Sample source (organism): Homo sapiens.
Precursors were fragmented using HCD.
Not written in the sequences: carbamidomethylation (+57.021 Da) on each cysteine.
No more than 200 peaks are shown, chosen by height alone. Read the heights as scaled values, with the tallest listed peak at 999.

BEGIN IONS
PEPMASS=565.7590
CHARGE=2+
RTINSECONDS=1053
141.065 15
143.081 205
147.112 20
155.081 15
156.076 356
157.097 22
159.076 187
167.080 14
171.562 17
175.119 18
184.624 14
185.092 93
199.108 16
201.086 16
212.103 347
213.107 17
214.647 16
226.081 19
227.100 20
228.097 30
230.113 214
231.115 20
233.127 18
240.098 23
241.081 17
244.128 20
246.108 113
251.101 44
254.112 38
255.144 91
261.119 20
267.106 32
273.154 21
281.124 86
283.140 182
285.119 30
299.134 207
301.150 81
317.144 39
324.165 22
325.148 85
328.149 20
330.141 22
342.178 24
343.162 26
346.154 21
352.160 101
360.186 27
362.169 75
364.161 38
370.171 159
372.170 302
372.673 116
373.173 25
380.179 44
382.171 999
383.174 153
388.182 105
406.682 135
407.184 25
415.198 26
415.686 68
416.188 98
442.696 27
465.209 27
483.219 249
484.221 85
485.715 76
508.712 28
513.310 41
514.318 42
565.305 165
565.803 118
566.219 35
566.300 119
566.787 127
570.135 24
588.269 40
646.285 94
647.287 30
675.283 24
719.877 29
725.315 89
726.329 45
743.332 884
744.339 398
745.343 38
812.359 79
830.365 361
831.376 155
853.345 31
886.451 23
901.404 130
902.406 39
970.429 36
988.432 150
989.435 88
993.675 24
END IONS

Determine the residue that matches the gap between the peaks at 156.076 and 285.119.
Difference 129.043, in line with glutamate (E) (residue mass 129.043).

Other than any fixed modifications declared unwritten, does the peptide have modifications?
No modifications to list.

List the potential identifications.
AASASPYTPEH - secure, 99%

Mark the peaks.
  156.076 y1+
  285.119 y2+
  382.171 y3+
  483.219 y4+
  646.285 y5+
  743.332 y6+
  372.170 y6++
  830.365 y7+
  415.686 y7++
  901.404 y8+
  988.432 y9+
  143.081 b2+
  230.113 b3+
  301.150 b4+
  388.182 b5+
  267.106 y2-H2O+
  364.161 y3-H2O+
  465.209 y4-H2O+
  812.359 y7-H2O+
  406.682 y7-H2O++
  970.429 y9-H2O+
  485.715 y9-H2O++
  212.103 b3-H2O+
  283.140 b4-H2O+
  370.171 b5-H2O+
  273.154 a4+
  360.186 a5+
  141.065 internal AS-H2O
  157.097 internal SP-CO
  159.076 internal AS
  167.080 internal SP-H2O
  185.092 internal SP
  199.108 internal TP
  227.100 internal PE
  228.097 internal SAS-H2O
  246.108 internal SAS
  317.144 internal ASAS
  328.149 internal TPE
  343.162 internal SASP
  362.169 internal PYT
  588.269 internal PYTPE
  213.107 b3-H2O+ M+1
  231.115 b3+ M+1
  372.673 y6++ M+1
  373.173 y6++ M+2
  383.174 y3+ M+1
  407.184 y7-H2O++ M+1
  484.221 y4+ M+1
  647.287 y5+ M+1
  744.339 y6+ M+1
  745.343 y6+ M+2
  831.376 y7+ M+1
  902.406 y8+ M+1
  989.435 y9+ M+1